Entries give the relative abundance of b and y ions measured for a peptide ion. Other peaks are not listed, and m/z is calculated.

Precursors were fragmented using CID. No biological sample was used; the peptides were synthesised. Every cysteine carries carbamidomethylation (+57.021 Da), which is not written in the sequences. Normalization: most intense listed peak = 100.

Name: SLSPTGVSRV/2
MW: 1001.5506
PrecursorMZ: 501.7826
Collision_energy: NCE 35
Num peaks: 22
201.123 25 b2+
259.158 1 y5++
274.187 3 y2+
288.155 29 b3+
309.682 2 y6++
358.208 62 y7++
361.219 16 y3+
385.208 8 b4+
401.725 100 y8++
443.243 23 b9++
458.267 5 y9++
460.288 5 y4+
486.256 4 b5+
517.309 7 y5+
543.277 2 b6+
618.357 4 y6+
642.346 9 b7+
715.410 67 y7+
729.378 1 b8+
802.442 60 y8+
885.479 3 b9+
915.526 1 y9+

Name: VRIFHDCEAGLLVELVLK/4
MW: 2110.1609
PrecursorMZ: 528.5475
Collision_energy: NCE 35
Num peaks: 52
180.136 1 y3++
185.134 7 b3++
218.468 1 b5+++
256.177 1 b2+
260.197 4 y2+
301.200 2 y5++
310.153 1 b7+++
327.198 1 b5++
350.734 20 y6++
353.168 1 b8+++
359.265 4 y3+
369.261 1 b3+
407.276 16 y7++
433.549 4 b11+++
463.818 6 y8++
471.243 22 b12+++
472.349 14 y4+
492.329 4 y9++
504.266 27 b13+++
516.329 7 b4+
529.248 1 b8++
547.280 6 b14+++
564.766 2 b9++
581.643 1 y15+++
584.975 3 b15+++
592.368 1 y11++
593.277 20 b10++
601.392 30 y5+
617.998 7 b16+++
649.819 100 b11++
653.388 3 b5+
655.692 7 b17+++
671.371 3 y17+++
672.384 2 y12++
700.460 49 y6+
706.361 62 b12++
729.897 1 y13++
755.895 4 b13++
768.415 1 b6+
798.427 1 y14++
813.544 6 y7+
820.417 6 b14++
871.961 1 y15++
876.959 3 b15++
926.493 2 b16++
926.628 2 y8+
928.446 1 b7+
928.503 1 y16++
983.035 1 b17++
1054.687 1 y10+
1128.526 1 b9+
1185.547 1 b10+

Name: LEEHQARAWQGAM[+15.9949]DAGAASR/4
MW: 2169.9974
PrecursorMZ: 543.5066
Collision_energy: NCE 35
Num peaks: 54
167.098 1 y3++
175.119 1 y1+
202.616 1 y4++
231.127 2 y5++
243.134 1 b2+
255.121 1 b4++
262.151 6 y2+
266.646 1 y6++
288.816 1 b7+++
319.151 1 b5++
324.159 2 y7++
333.188 27 y3+
372.177 1 b3+
374.521 1 b9+++
397.677 14 y8++
404.225 14 y4+
417.207 1 b10+++
432.720 2 b7++
433.195 2 y9++
436.214 5 b11+++
459.893 11 b12+++
461.247 100 y5+
468.238 1 b8++
488.565 1 y14+++
508.905 38 b13+++
509.235 38 b4+
512.244 1 y15+++
525.735 5 y11++
532.284 7 y6+
570.927 67 b15+++
589.934 25 b16+++
600.617 1 y17+++
613.613 18 b17+++
625.307 16 b10++
637.292 9 b18+++
637.294 9 b5+
643.631 1 y18+++
647.311 14 y7+
653.818 15 b11++
654.294 15 y13++
666.302 1 b19+++
686.645 1 y19+++
689.337 42 b12++
708.331 1 b6+
732.344 1 y14++
762.854 13 b13++
794.346 5 y8+
820.368 52 b14++
855.886 9 b15++
864.432 1 b7+
884.397 15 b16++
919.916 3 b17++
922.405 1 y10+
935.469 1 b8+

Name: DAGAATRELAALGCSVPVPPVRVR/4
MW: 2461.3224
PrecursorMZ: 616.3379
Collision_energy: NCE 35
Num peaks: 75
175.119 2 y1+
177.124 1 y4+++
187.071 4 b2+
209.475 1 y5+++
241.826 2 y6+++
244.093 3 b3+
265.182 1 y4++
274.187 1 y2+
274.848 1 y7+++
307.199 1 y8+++
313.708 2 y5++
315.130 4 b4+
322.162 2 b7++
340.222 2 y9+++
362.235 9 y6++
369.233 2 y10+++
386.167 6 b5+
422.576 5 y11+++
430.288 3 y3+
441.584 6 y12+++
443.225 12 b9++
460.295 68 y8++
478.743 11 b10++
479.278 11 y13+++
487.215 5 b6+
502.957 16 y14+++
509.830 13 y9++
514.262 46 b11++
529.357 10 y4+
553.346 23 y10++
564.331 15 y16+++
570.804 46 b12++
599.315 57 b13++
607.345 38 y17+++
626.410 6 y5+
633.361 35 y11++
643.316 7 b7+
659.379 11 y18+++
661.872 100 y12++
679.330 16 b14++
693.061 22 y19+++
716.741 46 y20+++
718.414 60 y13++
722.846 11 b15++
723.462 16 y6+
730.388 12 b22+++
740.420 23 y21+++
753.932 31 y14++
759.427 32 y22+++
763.411 34 b23+++
772.358 43 b8+
772.380 43 b16++
789.451 34 y15++
822.531 5 y7+
870.441 3 b18++
885.442 5 b9+
910.514 3 y17++
918.967 2 b19++
919.584 2 y8+
956.480 6 b10+
967.494 1 b20++
988.565 2 y18++
1017.028 1 b21++
1018.652 2 y9+
1027.517 12 b11+
1074.607 1 y20++
1105.684 1 y10+
1138.636 1 y22++
1140.601 3 b12+
1144.613 1 b23++
1174.155 1 y23++
1197.622 1 b13+
1322.736 1 y12+
1435.820 1 y13+
1543.753 1 b16+

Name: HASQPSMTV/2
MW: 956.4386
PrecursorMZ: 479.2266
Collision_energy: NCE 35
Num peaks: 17
209.103 1 b2+
219.134 23 y2+
261.127 1 b5++
296.135 1 b3+
304.643 1 b6++
350.174 4 y3+
370.163 2 b7++
420.687 100 b8++
424.194 15 b4+
437.206 1 y4+
521.247 1 b5+
534.259 18 y5+
608.279 4 b6+
662.318 1 y6+
739.319 40 b7+
749.350 1 y7+
840.367 12 b8+

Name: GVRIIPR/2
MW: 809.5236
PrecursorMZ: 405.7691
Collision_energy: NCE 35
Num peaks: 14
157.097 17 b2+
175.119 27 y1+
270.187 3 b5++
272.172 44 y2+
313.198 34 b3+
327.724 15 y5++
377.258 16 y6++
385.256 40 y3+
426.282 12 b4+
498.340 82 y4+
539.366 100 b5+
636.419 17 b6+
654.441 22 y5+
753.509 1 y6+

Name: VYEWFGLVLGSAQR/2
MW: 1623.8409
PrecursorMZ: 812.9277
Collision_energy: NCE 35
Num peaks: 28
263.139 3 b2+
303.178 5 y2+
374.215 9 y3+
392.182 6 b3+
422.256 1 y8++
461.247 31 y4+
518.268 100 y5+
524.301 1 y10++
578.261 8 b4+
617.341 5 y11++
631.352 56 y6+
681.862 10 y12++
725.329 17 b5+
730.421 30 y7+
763.394 3 y13++
782.351 8 b6+
843.505 7 y8+
895.435 22 b7+
900.526 45 y9+
994.503 41 b8+
1047.595 24 y10+
1107.587 68 b9+
1164.609 28 b10+
1233.674 15 y11+
1251.641 8 b11+
1322.678 3 b12+
1362.716 4 y12+
1450.737 5 b13+

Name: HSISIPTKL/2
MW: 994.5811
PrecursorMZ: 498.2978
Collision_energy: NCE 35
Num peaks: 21
213.111 4 b4++
225.098 39 b2+
260.197 24 y2+
286.194 44 y5++
318.179 2 b6++
338.182 13 b3+
361.245 5 y3+
368.703 10 b7++
386.252 2 y7++
425.214 12 b4+
429.768 4 y8++
432.751 100 b8++
458.297 79 y4+
538.298 54 b5+
571.381 9 y5+
635.351 4 b6+
658.413 19 y6+
736.399 51 b7+
771.497 36 y7+
858.529 30 y8+
864.494 17 b8+

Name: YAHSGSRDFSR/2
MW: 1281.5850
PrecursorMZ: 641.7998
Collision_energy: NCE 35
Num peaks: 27
235.108 1 b2+
262.151 2 y2+
372.167 11 b3+
380.180 1 b7++
384.193 1 y6++
409.219 91 y3+
412.704 3 y7++
437.694 3 b8++
456.220 3 y8++
459.199 4 b4+
511.228 2 b9++
516.220 22 b5+
524.246 18 y4+
524.750 12 y9++
554.744 3 b10++
560.268 7 y10++
603.252 5 b6+
680.347 1 y5+
759.353 6 b7+
767.379 1 y6+
824.401 2 y7+
874.380 100 b8+
911.433 3 y8+
1021.449 3 b9+
1048.492 1 y9+
1108.481 9 b10+
1119.529 1 y10+

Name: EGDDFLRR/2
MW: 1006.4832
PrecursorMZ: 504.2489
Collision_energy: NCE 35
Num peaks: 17
175.119 12 y1+
187.071 2 b2+
296.190 100 y4++
302.098 1 b3+
331.220 1 y2+
353.703 98 y5++
411.217 10 y6++
417.125 6 b4+
417.193 6 b7++
439.728 79 y7++
444.304 2 y3+
564.194 1 b5+
591.373 9 y4+
677.278 1 b6+
706.399 1 y5+
833.379 13 b7+
878.448 1 y7+

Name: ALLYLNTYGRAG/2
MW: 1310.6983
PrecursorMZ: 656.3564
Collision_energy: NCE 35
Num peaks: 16
185.128 1 b2+
298.213 12 b3+
303.178 9 y3+
312.659 1 y6++
360.199 21 y4+
369.680 1 y7++
426.222 1 y8++
461.276 15 b4+
507.754 3 y9++
523.262 15 y5+
564.296 15 y10++
574.360 38 b5+
583.322 100 b10++
618.840 54 b11++
620.838 2 y11++
624.310 14 y6+

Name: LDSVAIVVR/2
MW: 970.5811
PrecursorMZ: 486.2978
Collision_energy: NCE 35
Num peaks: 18
175.119 7 y1+
229.118 20 b2+
274.187 15 y2+
279.192 1 y5++
316.150 7 b3+
372.242 4 y7++
373.256 34 y3+
415.219 13 b4+
429.756 1 y8++
486.256 1 b5+
486.340 1 y4+
557.377 100 y5+
599.340 13 b6+
656.445 10 y6+
698.408 9 b7+
743.477 52 y7+
797.477 4 b8+
858.504 4 y8+

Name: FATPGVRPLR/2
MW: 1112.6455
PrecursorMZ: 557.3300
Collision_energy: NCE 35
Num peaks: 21
175.119 18 y1+
219.113 21 b2+
288.203 1 y2+
320.160 15 b3+
349.227 2 y6++
365.206 1 b7++
385.256 41 y3+
397.753 100 y7++
448.277 39 y8++
470.274 1 b9++
483.796 15 y9++
541.357 8 y4+
573.303 1 b6+
640.425 2 y5+
697.447 5 y6+
729.404 27 b7+
794.500 35 y7+
826.457 1 b8+
895.547 9 y8+
939.541 43 b9+
966.584 1 y9+

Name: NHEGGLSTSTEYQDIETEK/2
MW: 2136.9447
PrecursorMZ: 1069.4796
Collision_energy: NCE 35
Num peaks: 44
377.203 20 y3+
381.152 12 b3+
438.173 4 b4+
495.195 11 b5+
506.246 24 y4+
557.244 1 b11++
608.279 28 b6+
619.330 45 y5+
628.288 1 y10++
695.311 17 b7+
722.328 4 y12++
734.357 32 y6+
760.318 23 b14++
765.844 3 y13++
796.358 13 b8+
816.860 2 b15++
822.386 3 y14++
850.897 6 y15++
862.415 20 y7+
879.407 7 y16++
881.382 1 b16++
883.390 15 b9+
943.929 4 y17++
984.438 12 b10+
996.427 13 b18++
1012.458 36 y18++
1025.479 80 y8+
1113.481 43 b11+
1154.521 28 y9+
1255.569 45 y10+
1276.544 27 b12+
1342.601 59 y11+
1404.603 26 b13+
1443.649 69 y12+
1519.630 48 b14+
1530.681 100 y13+
1632.714 38 b15+
1643.765 9 y14+
1700.786 14 y15+
1757.808 63 y16+
1761.756 28 b16+
1862.804 8 b17+
1886.850 47 y17+
1991.846 7 b18+